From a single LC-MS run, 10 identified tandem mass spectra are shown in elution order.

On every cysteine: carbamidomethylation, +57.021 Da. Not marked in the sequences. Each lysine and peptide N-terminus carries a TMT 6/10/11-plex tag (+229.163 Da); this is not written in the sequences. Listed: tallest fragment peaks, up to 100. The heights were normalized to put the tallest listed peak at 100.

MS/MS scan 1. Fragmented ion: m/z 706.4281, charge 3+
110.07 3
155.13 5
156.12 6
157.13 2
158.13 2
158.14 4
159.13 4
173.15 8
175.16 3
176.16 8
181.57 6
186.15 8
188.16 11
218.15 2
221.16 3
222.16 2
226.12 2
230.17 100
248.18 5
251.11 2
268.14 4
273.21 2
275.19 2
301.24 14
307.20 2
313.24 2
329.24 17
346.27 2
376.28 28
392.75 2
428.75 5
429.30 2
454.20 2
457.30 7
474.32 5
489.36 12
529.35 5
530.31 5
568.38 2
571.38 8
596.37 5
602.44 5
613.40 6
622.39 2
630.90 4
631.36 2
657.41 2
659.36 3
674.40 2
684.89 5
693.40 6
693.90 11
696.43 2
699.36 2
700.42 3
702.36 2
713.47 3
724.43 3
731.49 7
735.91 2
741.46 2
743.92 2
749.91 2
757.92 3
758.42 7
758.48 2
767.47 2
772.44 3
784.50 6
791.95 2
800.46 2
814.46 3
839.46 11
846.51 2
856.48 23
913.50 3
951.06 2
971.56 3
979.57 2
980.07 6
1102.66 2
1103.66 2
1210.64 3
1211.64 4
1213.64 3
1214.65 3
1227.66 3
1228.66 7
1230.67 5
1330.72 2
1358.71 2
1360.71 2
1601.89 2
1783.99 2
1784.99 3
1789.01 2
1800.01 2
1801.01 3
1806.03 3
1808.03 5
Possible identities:
- VQRQDGKDEIIK as its M+1 isotope [firm, 99%]
Chemical formula: C84[13C]12H165N22[15N]3O27
Backbone bonds with an ion: 11 of 11
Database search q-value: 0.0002
Assignments: 376.28 is y1 +K, 489.36 is y2 +I, 602.44 is y3 +I, 731.49 is y4 +E, 846.51 is y5 +D, 630.90 is y7++ +GK, 329.24 is b1 +V, 457.30 is b2 +Q, 613.40 is b3 +R, 307.20 is b3++, 741.46 is b4 +Q, 856.48 is b5 +D, 428.75 is b5++, 913.50 is b6 +G, 693.40 is b8++ +KD, 757.92 is b9++ +E, 814.46 is b10++ +I, 622.39 is y7-NH3++, 743.92 is y9-NH3++, 596.37 is b3-NH3, 724.43 is b4-NH3, 839.46 is b5-NH3, 684.89 is b8-NH3++, 301.24 is a1, 429.30 is a2, 700.42 is precursor-NH3+++, 530.31 is DGK internal, 659.36 is GKDE internal, 230.17 is cleaved tag, 693.90 is b8++ isotope, 758.42 is b9++ isotope

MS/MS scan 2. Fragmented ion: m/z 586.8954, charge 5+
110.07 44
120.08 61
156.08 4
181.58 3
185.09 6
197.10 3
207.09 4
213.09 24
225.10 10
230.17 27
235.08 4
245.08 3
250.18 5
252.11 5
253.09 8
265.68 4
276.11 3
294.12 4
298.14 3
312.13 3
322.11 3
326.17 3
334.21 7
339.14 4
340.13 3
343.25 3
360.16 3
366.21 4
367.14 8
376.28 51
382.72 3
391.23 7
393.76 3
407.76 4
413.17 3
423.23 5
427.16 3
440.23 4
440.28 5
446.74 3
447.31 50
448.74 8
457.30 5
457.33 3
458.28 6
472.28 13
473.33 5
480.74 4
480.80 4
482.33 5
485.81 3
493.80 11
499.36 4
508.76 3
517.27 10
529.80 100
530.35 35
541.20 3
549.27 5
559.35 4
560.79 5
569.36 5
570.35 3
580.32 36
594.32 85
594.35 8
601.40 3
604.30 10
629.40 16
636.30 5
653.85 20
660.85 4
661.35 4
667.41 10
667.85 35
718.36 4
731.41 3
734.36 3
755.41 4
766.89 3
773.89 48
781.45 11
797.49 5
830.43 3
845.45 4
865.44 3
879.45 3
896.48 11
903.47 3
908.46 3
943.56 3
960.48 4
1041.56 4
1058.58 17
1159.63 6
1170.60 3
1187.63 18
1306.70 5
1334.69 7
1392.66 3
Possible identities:
- LRFPAEDEFPDLSSHN[Deamidated]NHM[Oxidation]AK [good, 95%]
Chemical formula: C123[13C]8H198N32[15N]2O40S
Backbone bonds with an ion: 16 of 20
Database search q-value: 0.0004
Assignments: 376.28 is y1 +K, 447.31 is y2 +A, 594.35 is y3 +M[Oxidation], 731.41 is y4 +H, 366.21 is y4++, 845.45 is y5 +N, 423.23 is y5++, 960.48 is y6 +N[Deamidated], 480.74 is y6++, 549.27 is y7++ +H, 636.30 is y9++ +SS, 343.25 is b1 +L, 499.36 is b2 +R, 250.18 is b2++, 407.76 is b5++ +FPA, 943.56 is b6 +E, 472.28 is b6++, 1058.58 is b7 +D, 529.80 is b7++, 1187.63 is b8 +E, 594.32 is b8++, 1334.69 is b9 +F, 667.85 is b9++, 773.89 is b11++ +PD, 830.43 is b12++ +L, 530.35 is y3-CH4SO, 667.41 is y4-CH4SO, 334.21 is y4-CH4SO++, 781.45 is y5-CH4SO, 391.23 is y5-CH4SO++, 896.48 is y6-CH4SO, 448.74 is y6-CH4SO++, 517.27 is y7-CH4SO++, 604.30 is y9-CH4SO++, 482.33 is b2-NH3, 629.40 is b3-NH3, 797.49 is b5-NH3, 1041.56 is b7-NH3, 1170.60 is b8-NH3, 908.46 is b14-H2O++, 1159.63 is a8, 1306.70 is a9, 185.09 is PD-CO internal, 197.10 is SH-CO internal, 207.09 is SH-H2O internal, 213.09 is PD internal, 225.10 is SH internal, 245.08 is ED internal, 252.11 is NH internal, 253.09 is HN[Deamidated] internal, 294.12 is SSH-H2O internal, 298.14 is PAE internal, 312.13 is SSH internal, 322.11 is SHN[Deamidated]-H2O internal, 326.17 is PDL internal, 340.13 is SHN[Deamidated] internal, 360.16 is FPD internal, 367.14 is HN[Deamidated]N internal, 413.17 is PAED internal, 427.16 is SSHN[Deamidated] internal, 110.07 is imm. H, 120.08 is imm. F, 230.17 is cleaved tag

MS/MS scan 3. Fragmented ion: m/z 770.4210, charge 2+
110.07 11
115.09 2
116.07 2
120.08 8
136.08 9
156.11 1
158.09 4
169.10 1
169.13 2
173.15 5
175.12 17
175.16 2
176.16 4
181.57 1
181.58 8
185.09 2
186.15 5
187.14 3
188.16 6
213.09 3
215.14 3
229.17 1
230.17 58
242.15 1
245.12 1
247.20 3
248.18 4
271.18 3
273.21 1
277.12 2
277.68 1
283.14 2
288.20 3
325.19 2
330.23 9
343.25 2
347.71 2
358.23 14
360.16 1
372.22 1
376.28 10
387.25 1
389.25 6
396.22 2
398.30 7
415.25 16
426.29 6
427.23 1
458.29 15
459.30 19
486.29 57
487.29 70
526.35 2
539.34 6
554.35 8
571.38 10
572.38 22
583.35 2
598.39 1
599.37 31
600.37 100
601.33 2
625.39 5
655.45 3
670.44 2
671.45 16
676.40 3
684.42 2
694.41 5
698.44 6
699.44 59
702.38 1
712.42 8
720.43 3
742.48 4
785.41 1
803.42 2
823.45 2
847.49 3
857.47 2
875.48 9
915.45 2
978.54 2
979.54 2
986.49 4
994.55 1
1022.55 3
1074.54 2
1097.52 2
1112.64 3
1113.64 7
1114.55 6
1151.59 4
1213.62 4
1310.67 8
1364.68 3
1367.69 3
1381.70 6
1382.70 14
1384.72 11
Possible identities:
- PVQASYFETLR [firm, 99%]
Chemical formula: C68[13C]4H111N16[15N]O20
Backbone bonds with an ion: 10 of 10
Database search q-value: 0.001
Assignments: 175.12 is y1 +R, 288.20 is y2 +L, 389.25 is y3 +T, 915.45 is y7, 986.49 is y8 +A, 1114.55 is y9 +Q, 1213.62 is y10 +V, 426.29 is b2 +PV, 554.35 is b3 +Q, 625.39 is b4 +A, 712.42 is b5 +S, 875.48 is b6 +Y, 1022.55 is b7 +F, 1151.59 is b8 +E, 158.09 is y1-NH3, 271.18 is y2-NH3, 372.22 is y3-NH3, 1097.52 is y9-NH3, 694.41 is b5-H2O, 857.47 is b6-H2O, 398.30 is a2, 526.35 is a3, 684.42 is a5, 847.49 is a6, 994.55 is a7, 120.08 is imm. F, 136.08 is imm. Y, 230.17 is cleaved tag

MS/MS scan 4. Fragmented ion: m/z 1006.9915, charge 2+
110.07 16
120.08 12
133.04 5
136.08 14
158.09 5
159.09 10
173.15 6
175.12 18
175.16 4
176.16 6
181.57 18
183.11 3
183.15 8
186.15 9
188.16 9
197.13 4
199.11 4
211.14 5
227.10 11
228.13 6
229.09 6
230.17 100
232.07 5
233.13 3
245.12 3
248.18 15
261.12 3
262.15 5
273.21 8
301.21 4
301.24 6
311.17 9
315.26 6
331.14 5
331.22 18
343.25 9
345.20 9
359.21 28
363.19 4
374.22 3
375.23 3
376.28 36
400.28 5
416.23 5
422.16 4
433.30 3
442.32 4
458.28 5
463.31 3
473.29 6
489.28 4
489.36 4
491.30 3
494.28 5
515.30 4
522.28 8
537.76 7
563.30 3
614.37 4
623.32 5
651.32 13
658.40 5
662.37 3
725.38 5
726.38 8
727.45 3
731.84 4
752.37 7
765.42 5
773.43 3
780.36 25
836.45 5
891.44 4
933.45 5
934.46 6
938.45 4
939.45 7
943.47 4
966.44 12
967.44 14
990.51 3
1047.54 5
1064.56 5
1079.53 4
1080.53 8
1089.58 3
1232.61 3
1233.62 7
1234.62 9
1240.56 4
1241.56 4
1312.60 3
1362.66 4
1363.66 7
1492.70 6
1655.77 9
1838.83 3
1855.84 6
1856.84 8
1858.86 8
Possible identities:
- EYEEWICAVNNISR as its M+1 isotope [firm, 99%]
Chemical formula: C85[13C]4H135N22[15N]O28S
Backbone bonds with an ion: 11 of 13
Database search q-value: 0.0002
Assignments: 175.12 is y1 +R, 262.15 is y2 +S, 375.23 is y3 +I, 489.28 is y4 +N, 773.43 is y7 +AVN, 933.45 is y8 +C, 1232.61 is y10 +WI, 359.21 is b1 +E, 522.28 is b2 +Y, 651.32 is b3 +E, 780.36 is b4 +E, 966.44 is b5 +W, 1079.53 is b6 +I, 158.09 is y1-NH3, 245.12 is y2-NH3, 331.22 is a1, 494.28 is a2, 623.32 is a3, 752.37 is a4, 938.45 is a5, 331.14 is CAV internal, 422.16 is YEE internal, 133.04 is imm. C(cam), 136.08 is imm. Y, 159.09 is imm. W, 230.17 is cleaved tag, 934.46 is y8 isotope, 939.45 is a5 isotope, 967.44 is b5 isotope, 1080.53 is b6 isotope, 1233.62 is y10 isotope, 1234.62 is y10 2nd isotope

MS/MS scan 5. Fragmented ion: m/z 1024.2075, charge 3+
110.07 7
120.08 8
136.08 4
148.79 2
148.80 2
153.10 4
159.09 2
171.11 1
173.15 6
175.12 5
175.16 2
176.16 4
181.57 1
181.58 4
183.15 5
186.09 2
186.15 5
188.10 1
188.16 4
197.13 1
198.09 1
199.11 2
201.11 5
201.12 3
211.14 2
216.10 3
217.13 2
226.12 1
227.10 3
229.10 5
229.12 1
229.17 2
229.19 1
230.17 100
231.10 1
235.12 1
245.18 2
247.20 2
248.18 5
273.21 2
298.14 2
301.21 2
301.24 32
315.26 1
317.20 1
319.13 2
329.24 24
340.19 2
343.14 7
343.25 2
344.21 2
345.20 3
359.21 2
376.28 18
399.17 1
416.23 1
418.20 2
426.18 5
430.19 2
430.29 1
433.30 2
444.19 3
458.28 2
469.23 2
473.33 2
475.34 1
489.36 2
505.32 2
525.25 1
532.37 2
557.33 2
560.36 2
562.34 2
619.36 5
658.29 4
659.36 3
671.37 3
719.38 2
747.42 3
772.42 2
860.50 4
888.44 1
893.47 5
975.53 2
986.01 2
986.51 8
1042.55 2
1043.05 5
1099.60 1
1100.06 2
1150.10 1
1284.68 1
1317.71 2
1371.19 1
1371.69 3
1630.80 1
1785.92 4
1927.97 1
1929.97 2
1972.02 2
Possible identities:
- VPMNTVDLGQPIEEWRDLQGGEK as its M+1 isotope [firm, 99%]
Chemical formula: C129[13C]8H219N33[15N]2O42S
Backbone bonds with an ion: 16 of 22
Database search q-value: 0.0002
Assignments: 376.28 is y1 +K, 505.32 is y2 +E, 562.34 is y3 +G, 619.36 is y4 +G, 747.42 is y5 +Q, 860.50 is y6 +L, 975.53 is y7 +D, 1317.71 is y9 +WR, 659.36 is y9++, 1785.92 is y13, 893.47 is y13++, 986.01 is y15++ +GQ, 1042.55 is y16++ +L, 1100.06 is y17++ +D, 1371.19 is y22++, 329.24 is b1 +V, 557.33 is b3 +PM, 671.37 is b4 +N, 772.42 is b5 +T, 986.51 is b7 +VD, 1099.60 is b8 +L, 1284.68 is b10 +GQ, 301.24 is a1, 340.19 is PIE internal, 343.14 is PMN internal, 430.19 is NTVD internal, 444.19 is PMNT internal, 469.23 is PIEE internal, 658.29 is PMNTVD internal, 159.09 is imm. W, 230.17 is cleaved tag, 1043.05 is y16++ isotope, 1371.69 is y22++ isotope

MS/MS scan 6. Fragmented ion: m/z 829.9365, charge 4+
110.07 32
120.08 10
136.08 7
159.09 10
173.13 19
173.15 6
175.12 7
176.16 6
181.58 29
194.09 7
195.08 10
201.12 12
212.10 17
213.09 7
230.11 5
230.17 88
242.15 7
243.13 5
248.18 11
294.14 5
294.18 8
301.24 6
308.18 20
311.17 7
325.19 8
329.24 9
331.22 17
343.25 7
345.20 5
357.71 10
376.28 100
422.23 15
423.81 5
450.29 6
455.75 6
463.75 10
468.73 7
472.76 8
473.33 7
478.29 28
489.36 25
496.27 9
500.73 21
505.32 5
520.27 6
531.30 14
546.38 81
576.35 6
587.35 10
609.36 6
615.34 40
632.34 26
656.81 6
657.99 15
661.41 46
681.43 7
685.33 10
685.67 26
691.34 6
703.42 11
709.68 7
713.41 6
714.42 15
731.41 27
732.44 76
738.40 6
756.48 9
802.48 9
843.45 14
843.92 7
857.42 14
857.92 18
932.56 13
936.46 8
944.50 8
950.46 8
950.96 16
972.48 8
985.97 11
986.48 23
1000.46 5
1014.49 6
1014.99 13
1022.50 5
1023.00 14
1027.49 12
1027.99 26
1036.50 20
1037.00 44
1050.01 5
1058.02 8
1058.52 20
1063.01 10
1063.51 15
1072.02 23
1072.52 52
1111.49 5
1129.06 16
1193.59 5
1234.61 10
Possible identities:
- TFHVETPEEREEWATAIQTVADGLK as its M+1 isotope [firm, 99%]
Chemical formula: C142[13C]8H233N35[15N]2O47
Backbone bonds with an ion: 17 of 24
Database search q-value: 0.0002
Assignments: 376.28 is y1 +K, 489.36 is y2 +L, 546.38 is y3 +G, 661.41 is y4 +D, 732.44 is y5 +A, 932.56 is y7 +TV, 587.35 is y9++ +IQ, 331.22 is b1 +T, 478.29 is b2 +F, 615.34 is b3 +H, 308.18 is b3++, 714.42 is b4 +V, 357.71 is b4++, 843.45 is b5 +E, 422.23 is b5++, 944.50 is b6 +T, 472.76 is b6++, 857.42 is b12++, 950.46 is b13++ +W, 985.97 is b14++ +A, 1036.50 is b15++ +T, 691.34 is b15+++, 1072.02 is b16++ +A, 463.75 is b6-H2O++, 1027.49 is b15-H2O++, 1027.99 is b15-NH3++, 1063.01 is b16-H2O++, 1063.51 is b16-NH3++, 1234.61 is b19-NH3++, 450.29 is a2, 173.13 is TV-CO internal, 201.12 is TV internal, 212.10 is QT-H2O internal, 230.11 is QT internal, 242.15 is IQ internal, 110.07 is imm. H, 120.08 is imm. F, 159.09 is imm. W, 230.17 is cleaved tag, 857.92 is b12++ isotope, 950.96 is b13++ isotope, 986.48 is b14++ isotope, 1037.00 is b15++ isotope, 1072.52 is b16++ isotope

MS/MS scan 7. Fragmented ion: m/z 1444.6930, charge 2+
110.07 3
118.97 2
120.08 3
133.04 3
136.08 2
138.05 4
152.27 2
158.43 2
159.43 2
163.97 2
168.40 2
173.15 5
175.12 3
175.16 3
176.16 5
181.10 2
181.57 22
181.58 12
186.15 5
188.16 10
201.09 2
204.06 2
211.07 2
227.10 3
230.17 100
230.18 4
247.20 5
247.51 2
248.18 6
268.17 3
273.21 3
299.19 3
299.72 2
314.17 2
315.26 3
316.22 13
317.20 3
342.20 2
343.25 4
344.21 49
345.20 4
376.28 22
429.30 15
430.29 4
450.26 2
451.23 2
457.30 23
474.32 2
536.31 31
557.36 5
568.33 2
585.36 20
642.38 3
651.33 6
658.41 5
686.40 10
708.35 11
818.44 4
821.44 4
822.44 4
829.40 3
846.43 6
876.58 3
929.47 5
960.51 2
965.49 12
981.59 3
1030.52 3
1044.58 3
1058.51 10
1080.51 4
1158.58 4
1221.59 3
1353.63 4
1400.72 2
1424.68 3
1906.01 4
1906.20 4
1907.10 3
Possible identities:
- NLQTCM[Oxidation]EVLEALCDGSLGDCK as its M+1 isotope [firm, 99%]
Chemical formula: C112[13C]8H201N29[15N]2O42S4
Backbone bonds with an ion: 14 of 20
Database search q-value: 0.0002
Assignments: 376.28 is y1 +K, 536.31 is y2 +C, 651.33 is y3 +D, 708.35 is y4 +G, 821.44 is y5 +L, 965.49 is y7 +GS, 1080.51 is y8 +D, 1353.63 is y10 +LC, 1424.68 is y11 +A, 344.21 is b1 +N, 457.30 is b2 +L, 585.36 is b3 +Q, 686.40 is b4 +T, 846.43 is b5 +C, 568.33 is b3-NH3, 829.40 is b5-NH3, 929.47 is b6-CH4SO, 1058.51 is b7-CH4SO, 316.22 is a1, 429.30 is a2, 557.36 is a3, 658.41 is a4, 818.44 is a5, 201.09 is EA internal, 314.17 is LEA internal, 342.20 is EVL internal, 133.04 is imm. C(cam), 230.17 is cleaved tag, 822.44 is y5 isotope

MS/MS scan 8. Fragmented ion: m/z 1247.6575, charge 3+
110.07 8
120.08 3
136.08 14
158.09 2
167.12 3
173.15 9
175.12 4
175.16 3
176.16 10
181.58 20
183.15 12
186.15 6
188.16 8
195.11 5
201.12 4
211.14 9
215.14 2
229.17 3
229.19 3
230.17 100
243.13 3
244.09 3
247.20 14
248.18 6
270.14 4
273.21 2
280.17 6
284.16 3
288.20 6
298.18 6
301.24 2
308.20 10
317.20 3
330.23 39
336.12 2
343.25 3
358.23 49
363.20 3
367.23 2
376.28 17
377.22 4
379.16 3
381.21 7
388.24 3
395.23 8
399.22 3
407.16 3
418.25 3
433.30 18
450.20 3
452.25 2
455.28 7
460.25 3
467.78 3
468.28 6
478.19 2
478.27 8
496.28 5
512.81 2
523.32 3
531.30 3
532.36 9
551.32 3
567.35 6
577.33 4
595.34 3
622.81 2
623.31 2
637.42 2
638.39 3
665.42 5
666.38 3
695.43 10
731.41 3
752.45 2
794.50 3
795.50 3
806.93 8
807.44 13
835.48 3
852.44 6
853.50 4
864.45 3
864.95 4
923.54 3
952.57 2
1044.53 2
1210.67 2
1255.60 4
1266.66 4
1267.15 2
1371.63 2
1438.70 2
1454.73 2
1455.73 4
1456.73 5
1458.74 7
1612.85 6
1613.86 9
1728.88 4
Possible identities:
- QPPLSTVAADGYILELDDGSGGQFREVYVGK as its M+1 isotope [good, 90%]
Chemical formula: C162[13C]8H265N39[15N]2O53
Backbone bonds with an ion: 14 of 30
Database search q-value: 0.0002
Assignments: 376.28 is y1 +K, 433.30 is y2 +G, 532.36 is y3 +V, 695.43 is y4 +Y, 794.50 is y5 +V, 923.54 is y6 +E, 1612.85 is y13, 806.93 is y13++, 864.45 is y14++ +D, 358.23 is b1 +Q, 455.28 is b2 +P, 665.42 is b4 +PL, 752.45 is b5 +S, 853.50 is b6 +T, 952.57 is b7 +V, 835.48 is b6-H2O, 330.23 is a1, 637.42 is a4, 244.09 is ADG internal, 280.17 is PLS-H2O internal, 298.18 is PLS internal, 308.20 is PPL internal, 336.12 is DGY internal, 395.23 is PPLS internal, 399.22 is PLST internal, 407.16 is ADGY internal, 496.28 is PPLST internal, 595.34 is PPLSTV internal, 120.08 is imm. F, 136.08 is imm. Y, 230.17 is cleaved tag, 795.50 is y5 isotope, 807.44 is y13++ isotope, 864.95 is y14++ isotope, 1613.86 is y13 isotope

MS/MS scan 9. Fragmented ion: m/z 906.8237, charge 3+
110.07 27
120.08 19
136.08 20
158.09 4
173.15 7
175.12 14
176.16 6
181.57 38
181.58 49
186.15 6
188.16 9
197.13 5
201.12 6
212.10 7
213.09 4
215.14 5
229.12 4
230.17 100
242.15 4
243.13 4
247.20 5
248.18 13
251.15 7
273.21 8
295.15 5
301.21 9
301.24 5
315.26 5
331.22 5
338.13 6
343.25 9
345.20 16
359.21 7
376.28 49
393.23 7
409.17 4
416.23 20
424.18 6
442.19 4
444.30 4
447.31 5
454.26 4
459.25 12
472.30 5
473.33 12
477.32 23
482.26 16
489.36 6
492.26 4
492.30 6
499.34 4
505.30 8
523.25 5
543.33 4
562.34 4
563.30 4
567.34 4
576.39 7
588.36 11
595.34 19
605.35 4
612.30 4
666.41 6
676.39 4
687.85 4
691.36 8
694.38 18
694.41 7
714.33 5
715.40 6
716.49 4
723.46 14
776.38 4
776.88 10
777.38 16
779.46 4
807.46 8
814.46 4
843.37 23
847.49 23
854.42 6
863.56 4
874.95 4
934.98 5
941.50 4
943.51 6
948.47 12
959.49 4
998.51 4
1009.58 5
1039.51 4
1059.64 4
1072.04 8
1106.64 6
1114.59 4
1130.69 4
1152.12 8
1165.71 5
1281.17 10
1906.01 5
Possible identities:
- ADFQYGQRELDTIEVFVTK as its M+1 isotope [firm, 99%]
Chemical formula: C118[13C]8H195N27[15N]2O37
Backbone bonds with an ion: 12 of 18
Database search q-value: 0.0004
Assignments: 376.28 is y1 +K, 477.32 is y2 +T, 576.39 is y3 +V, 723.46 is y4 +F, 1165.71 is y8, 301.21 is b1 +A, 416.23 is b2 +D, 563.30 is b3 +F, 691.36 is b4 +Q, 854.42 is b5 +Y, 1039.51 is b7 +GQ, 776.88 is b11++, 948.47 is b14++ +TIE, 874.95 is b13-H2O++, 273.21 is a1, 120.08 is imm. F, 136.08 is imm. Y, 230.17 is cleaved tag, 777.38 is b11++ isotope

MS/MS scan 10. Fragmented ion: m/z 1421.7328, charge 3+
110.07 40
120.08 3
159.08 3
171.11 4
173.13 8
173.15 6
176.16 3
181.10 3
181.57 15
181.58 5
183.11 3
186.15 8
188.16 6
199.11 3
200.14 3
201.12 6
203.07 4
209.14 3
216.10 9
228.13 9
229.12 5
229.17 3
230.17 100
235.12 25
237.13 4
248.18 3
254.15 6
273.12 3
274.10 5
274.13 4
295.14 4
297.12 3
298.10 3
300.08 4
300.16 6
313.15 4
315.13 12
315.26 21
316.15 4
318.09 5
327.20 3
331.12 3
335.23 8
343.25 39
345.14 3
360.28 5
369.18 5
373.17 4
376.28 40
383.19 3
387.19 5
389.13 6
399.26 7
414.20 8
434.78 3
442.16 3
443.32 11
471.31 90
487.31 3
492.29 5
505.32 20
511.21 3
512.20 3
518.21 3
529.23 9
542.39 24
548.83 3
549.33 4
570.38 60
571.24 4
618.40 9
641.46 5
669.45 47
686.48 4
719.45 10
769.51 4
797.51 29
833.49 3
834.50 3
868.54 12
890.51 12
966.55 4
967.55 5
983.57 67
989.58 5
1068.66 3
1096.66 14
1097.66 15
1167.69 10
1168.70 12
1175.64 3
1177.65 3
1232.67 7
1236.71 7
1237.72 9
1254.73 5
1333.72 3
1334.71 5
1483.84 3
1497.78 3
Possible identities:
- LQVVQADIASIDSDAVVHPTNTDFYTGGEVGNTLEK as its M+1 isotope [firm, 98%]
Chemical formula: C181[13C]8H299N45[15N]2O64
Backbone bonds with an ion: 20 of 35
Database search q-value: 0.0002
Assignments: 376.28 is y1 +K, 505.32 is y2 +E, 618.40 is y3 +L, 719.45 is y4 +T, 833.49 is y5 +N, 890.51 is y6 +G, 989.58 is y7 +V, 1175.64 is y9 +GE, 1232.67 is y10 +G, 1333.72 is y11 +T, 343.25 is b1 +L, 471.31 is b2 +Q, 570.38 is b3 +V, 669.45 is b4 +V, 797.51 is b5 +Q, 868.54 is b6 +A, 983.57 is b7 +D, 1096.66 is b8 +I, 1167.69 is b9 +A, 1254.73 is b10 +S, 487.31 is y2-H2O, 966.55 is b7-NH3, 1236.71 is b10-H2O, 315.26 is a1, 443.32 is a2, 542.39 is a3, 641.46 is a4, 769.51 is a5, 1068.66 is a8, 159.08 is AS internal, 171.11 is AV internal, 173.13 is SI-CO internal, 181.10 is PT-H2O internal, 183.11 is SI-H2O internal, 199.11 is PT internal, 200.14 is QV-CO internal, 201.12 is SI internal, 203.07 is DS internal, 209.14 is VH-CO internal, 216.10 is TN internal, 228.13 is QV internal, 229.12 is DI internal, 235.12 is HP internal, 237.13 is VH internal, 273.12 is GNT internal, 274.10 is SDA internal, 295.14 is PTN-H2O internal, 300.08 is DSD-H2O internal, 300.16 is ADI internal, 313.15 is PTN internal, 315.13 is QAD internal, 316.15 is SID internal, 318.09 is DSD internal, 327.20 is QVV internal, 331.12 is NTD internal, 345.14 is TGGE internal, 373.17 is SDAV internal, 387.19 is DIAS internal, 389.13 is DSDA internal, 414.20 is VQAD internal, 529.23 is PTNTD internal, 110.07 is imm. H, 120.08 is imm. F, 230.17 is cleaved tag, 834.50 is y5 isotope, 967.55 is b7-NH3 isotope, 1097.66 is b8 isotope, 1168.70 is b9 isotope, 1237.72 is b10-H2O isotope, 1334.71 is y11 isotope

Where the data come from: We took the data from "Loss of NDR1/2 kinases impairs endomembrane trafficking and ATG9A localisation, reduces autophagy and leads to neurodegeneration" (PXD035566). The sample comes from Mus musculus. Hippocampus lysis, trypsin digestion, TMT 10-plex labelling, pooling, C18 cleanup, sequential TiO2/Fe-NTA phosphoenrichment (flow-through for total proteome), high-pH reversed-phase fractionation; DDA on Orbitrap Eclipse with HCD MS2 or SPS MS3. The sample: strain: C57BL/6J background; material: hippocampus; time: postnatal day 20; extract: total proteome (phospho-enrichment flow-through), high-pH reversed-phase fraction; tmt mix: 5 control and 5 Ndr1/2 double knockout hippocampi; fraction: high-pH fraction 4. The enzyme used for digestion was trypsin. The spectra come from Orbitrap Eclipse, and fragmentation was by HCD.